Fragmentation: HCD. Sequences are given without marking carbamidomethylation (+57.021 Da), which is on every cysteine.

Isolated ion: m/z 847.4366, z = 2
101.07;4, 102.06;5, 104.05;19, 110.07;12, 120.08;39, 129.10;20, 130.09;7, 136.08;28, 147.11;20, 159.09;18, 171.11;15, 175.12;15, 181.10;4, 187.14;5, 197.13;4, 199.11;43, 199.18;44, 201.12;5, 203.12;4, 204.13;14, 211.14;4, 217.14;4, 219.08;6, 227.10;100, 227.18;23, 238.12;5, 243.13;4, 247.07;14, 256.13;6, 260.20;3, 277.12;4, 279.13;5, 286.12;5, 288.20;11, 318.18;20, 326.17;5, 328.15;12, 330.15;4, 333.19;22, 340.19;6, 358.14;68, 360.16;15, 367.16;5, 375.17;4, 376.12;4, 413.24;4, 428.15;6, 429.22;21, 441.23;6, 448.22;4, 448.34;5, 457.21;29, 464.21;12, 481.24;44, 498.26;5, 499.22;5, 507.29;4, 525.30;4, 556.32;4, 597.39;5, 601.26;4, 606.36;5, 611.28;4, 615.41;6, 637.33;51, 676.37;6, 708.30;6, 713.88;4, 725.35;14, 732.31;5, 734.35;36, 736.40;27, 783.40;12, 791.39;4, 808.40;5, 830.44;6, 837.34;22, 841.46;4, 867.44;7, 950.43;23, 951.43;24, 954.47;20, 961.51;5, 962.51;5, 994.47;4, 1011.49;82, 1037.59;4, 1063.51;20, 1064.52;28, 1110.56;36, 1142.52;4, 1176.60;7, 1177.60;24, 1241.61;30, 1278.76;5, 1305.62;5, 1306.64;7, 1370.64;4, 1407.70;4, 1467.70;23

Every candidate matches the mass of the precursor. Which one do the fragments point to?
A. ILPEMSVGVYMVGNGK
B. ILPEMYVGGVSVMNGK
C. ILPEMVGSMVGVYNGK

Best fit: C

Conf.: near certain
Ion assignments: 102.06 [imm(E)], 104.05 [imm(M)], 129.10 [y1-H2O], 130.09 [y1-NH3], 136.08 [imm(Y)], 147.11 [y1], 199.18 [a2], 204.13 [y2], 227.18 [b2], 318.18 [y3], 340.19 [internal LPE], 358.14 [internal PEM], 360.16 [internal EMV], 375.17 [internal MVGS], 457.21 [internal PEMV], 464.21 [y4-NH3], 481.24 [y4], 601.26 [internal PEMVGS], 637.33 [y6], 725.35 [y14-H2O++], 734.35 [y14++], 736.40 [y7], 867.44 [y8], 954.47 [y9], 994.47 [y10-NH3], 1011.49 [y10], 1110.56 [y11], 1241.61 [y12], 1370.64 [y13], 1467.70 [y14]